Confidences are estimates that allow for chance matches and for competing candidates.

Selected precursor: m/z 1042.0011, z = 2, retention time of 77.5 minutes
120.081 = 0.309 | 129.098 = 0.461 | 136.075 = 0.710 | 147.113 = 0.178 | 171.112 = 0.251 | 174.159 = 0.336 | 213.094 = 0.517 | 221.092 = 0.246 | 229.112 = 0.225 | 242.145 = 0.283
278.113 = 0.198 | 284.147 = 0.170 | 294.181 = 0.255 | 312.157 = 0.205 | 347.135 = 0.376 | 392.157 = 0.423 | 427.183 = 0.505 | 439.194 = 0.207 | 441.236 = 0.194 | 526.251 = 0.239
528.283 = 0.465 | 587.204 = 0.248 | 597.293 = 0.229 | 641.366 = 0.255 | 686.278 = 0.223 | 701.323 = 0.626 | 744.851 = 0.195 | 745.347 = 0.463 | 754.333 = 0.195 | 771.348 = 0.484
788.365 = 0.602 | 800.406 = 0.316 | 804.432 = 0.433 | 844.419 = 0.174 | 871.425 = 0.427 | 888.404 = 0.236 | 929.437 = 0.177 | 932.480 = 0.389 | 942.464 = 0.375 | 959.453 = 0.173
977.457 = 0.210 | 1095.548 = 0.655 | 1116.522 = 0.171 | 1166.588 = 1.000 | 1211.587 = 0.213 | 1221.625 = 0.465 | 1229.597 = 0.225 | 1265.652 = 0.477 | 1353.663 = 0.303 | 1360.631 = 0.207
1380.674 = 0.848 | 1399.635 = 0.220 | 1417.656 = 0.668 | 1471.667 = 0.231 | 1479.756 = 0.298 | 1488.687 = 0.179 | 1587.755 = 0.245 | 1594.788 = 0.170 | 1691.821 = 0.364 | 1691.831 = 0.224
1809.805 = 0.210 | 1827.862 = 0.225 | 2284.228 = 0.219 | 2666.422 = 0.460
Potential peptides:
* YGGNPDVDVAYQYLSFFK, probability 0.90
Share of listed intensity explained: 42% | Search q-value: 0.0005 | Precursor neutral mass: 2081.988 Da | Residues whose order the peaks leave open: Y1-G2, S15-F16
Ion assignments:
147.11 → y1
294.18 → y2
528.28 → y4
641.37 → y5
804.43 → y6
932.48 → y7
1095.55 → y8
1166.59 → y9
1265.65 → y10
1380.67 → y11
1479.76 → y12
1594.79 → y13
1691.83 → y14
221.09 → b2
278.11 → b3
392.16 → b4
587.20 → b6-NH3
686.28 → b7-NH3
312.16 → PDV internal
427.18 → PDVD internal
526.25 → PDVDV internal
120.08 → F immonium
136.08 → Y immonium

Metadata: Protein digestion was performed with trypsin.